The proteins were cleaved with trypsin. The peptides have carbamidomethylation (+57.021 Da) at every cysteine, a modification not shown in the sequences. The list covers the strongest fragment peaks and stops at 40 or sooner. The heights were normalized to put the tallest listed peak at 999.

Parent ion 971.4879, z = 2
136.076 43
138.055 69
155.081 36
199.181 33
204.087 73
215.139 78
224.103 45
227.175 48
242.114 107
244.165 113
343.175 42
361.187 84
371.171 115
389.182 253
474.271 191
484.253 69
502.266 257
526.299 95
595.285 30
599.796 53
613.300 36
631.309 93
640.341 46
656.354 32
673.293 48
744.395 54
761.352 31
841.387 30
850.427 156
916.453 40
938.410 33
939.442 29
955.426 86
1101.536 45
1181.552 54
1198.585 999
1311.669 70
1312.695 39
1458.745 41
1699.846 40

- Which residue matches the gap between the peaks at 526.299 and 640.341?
  Gap: 114.042 | Match: asparagine (N) | Residue mass: 114.043

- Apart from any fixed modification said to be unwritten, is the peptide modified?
  None to report.

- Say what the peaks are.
  244.17 [y2] | 526.30 [y5] | 640.34 [y6] | 916.45 [y8] | 1101.54 [y10] | 1198.59 [y11] | 599.80 [y11^2] | 1311.67 [y12] | 1458.75 [y13] | 1699.85 [y16] | 850.43 [y16^2] | 631.31 [b6] | 744.40 [b7] | 1181.55 [y11-NH3] | 613.30 [b6-H2O] | 215.14 [a2] | 155.08 [internal PG] | 224.10 [internal PGS-H2O] | 242.11 [internal PGS] | 389.18 [internal PGSF] | 502.27 [internal PGSFI] | 673.29 [internal PGQFEN]

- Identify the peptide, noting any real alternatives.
  EIPGSFIPGQFENPANPK
Confidence in the match: 0.99

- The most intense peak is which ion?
  The peak at m/z 1198.585 is y11: the last 11 residues (PGQFENPANPK), charge 1+.

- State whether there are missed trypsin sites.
  There are none.

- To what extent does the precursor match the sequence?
  Theoretical m/z 971.4889; mass error -1.0 ppm.

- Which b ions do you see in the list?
  b6 and b7.